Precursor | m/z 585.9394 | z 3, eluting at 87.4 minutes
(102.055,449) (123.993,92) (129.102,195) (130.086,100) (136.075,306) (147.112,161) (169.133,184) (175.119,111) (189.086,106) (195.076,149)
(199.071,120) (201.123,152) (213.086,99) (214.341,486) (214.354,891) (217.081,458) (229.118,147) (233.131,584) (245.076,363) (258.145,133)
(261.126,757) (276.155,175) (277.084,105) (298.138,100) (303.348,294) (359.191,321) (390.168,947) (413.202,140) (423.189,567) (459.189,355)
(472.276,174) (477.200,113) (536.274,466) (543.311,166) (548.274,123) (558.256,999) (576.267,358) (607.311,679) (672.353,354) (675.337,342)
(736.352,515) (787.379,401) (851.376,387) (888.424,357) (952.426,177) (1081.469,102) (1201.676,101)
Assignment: M[Oxidation]IESVVETDEALM[Oxidation]EK
How sure: high
Formula: C72H122N16O30S2; Calculated monoisotopic mass: 1754.7954 Da; Precursor mass error: +0.5 ppm; Intensity explained: 81%; Bonds covered: 13 of 14; Neutral mass: 1754.796 Da; Stretches of unproven order: M1-I2
Identified fragments:
b5-H2O	558.26
b3	390.17
b2	261.13
y5	607.31
a2	233.13
y3	423.19
y6	736.35
y4	536.27
int(ES)	217.08
imm E	102.06
y7-CH4SO	787.38
y7	851.38
int(DE)	245.08
b5	576.27
y8-CH4SO	888.42
b4-H2O	459.19
y6-CH4SO	672.35
b6	675.34
y3-CH4SO	359.19
y1-H2O	129.10
y8	952.43
y2	276.16
y4-CH4SO	472.28
y5-CH4SO	543.31
y1	147.11
int(VE-CO)	201.12
int(VE)	229.12
b4-CH4SO	413.20
y2-H2O	258.15
a5	548.27
int(ES-H2O)	199.07
b4	477.20
int(ES-CO)	189.09
int(M[Oxidation]E)	277.08
y9	1081.47
y1-NH3	130.09

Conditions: This sample is of Nautilia sp. PV-1 origin. Conditions of this sample: strain: PV-1; material: cells; genome: NZ_CP026530. enzyme=trypsin. Measurements were performed with Q Exactive HF as the instrument.